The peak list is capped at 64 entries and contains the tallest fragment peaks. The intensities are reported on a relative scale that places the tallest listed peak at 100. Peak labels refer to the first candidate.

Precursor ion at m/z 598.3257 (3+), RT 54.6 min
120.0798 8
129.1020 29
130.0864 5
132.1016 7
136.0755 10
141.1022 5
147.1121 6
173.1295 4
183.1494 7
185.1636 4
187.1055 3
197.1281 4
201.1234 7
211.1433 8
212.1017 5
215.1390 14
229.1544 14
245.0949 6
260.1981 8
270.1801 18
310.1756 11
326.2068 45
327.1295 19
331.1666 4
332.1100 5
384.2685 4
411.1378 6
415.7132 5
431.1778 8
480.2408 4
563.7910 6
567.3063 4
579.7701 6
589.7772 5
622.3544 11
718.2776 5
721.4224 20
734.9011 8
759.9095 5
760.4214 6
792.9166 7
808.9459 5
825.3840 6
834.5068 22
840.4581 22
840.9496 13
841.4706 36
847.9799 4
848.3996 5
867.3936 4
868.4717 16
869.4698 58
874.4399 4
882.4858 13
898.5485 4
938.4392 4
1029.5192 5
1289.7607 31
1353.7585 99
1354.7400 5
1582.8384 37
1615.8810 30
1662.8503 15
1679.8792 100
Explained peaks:
y1: 147.11
y2: 310.18
y5: 622.35
y6: 721.42
y7: 834.51
y11: 1353.76
y12++: 734.90
y13: 1582.84
y14: 1679.88
b2: 211.14
b8++: 480.24
y1-H2O: 129.10
y1-NH3: 130.09
y11-CH4SO: 1289.76
y14-CH4SO: 1615.88
y14-NH3: 1662.85
a2: 183.15
int PN: 212.10
int PM(ox): 245.09
int PND: 327.13
F immonium: 120.08
Y immonium: 136.08
Potential peptides:
1) LPNDPM(ox)FKLVAQLYK (0.99)
Modifications: oxidation on M6
Molecular formula: C84H133N19O22S
Backbone bonds with an ion: 9 of 14
Protein's organism: Homo sapiens
Observed mass: 1791.955 Da
Order taken from the database: P5-K8, A11-L13

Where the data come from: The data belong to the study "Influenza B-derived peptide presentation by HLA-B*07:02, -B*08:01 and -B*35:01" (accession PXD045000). The sample is from Homo sapiens. Sample details: strain: C1R.B*07:02; material: B-lymphoblastoid cells; genotype: transfected with HLA-B*07:02; treatment: uninfected; extract: HLA class I peptides immunopurified with W6/32 antibody; fraction: pool 9. The peptides went into the measurement without being digested by a protease. Mass spectrometer used: Q Exactive.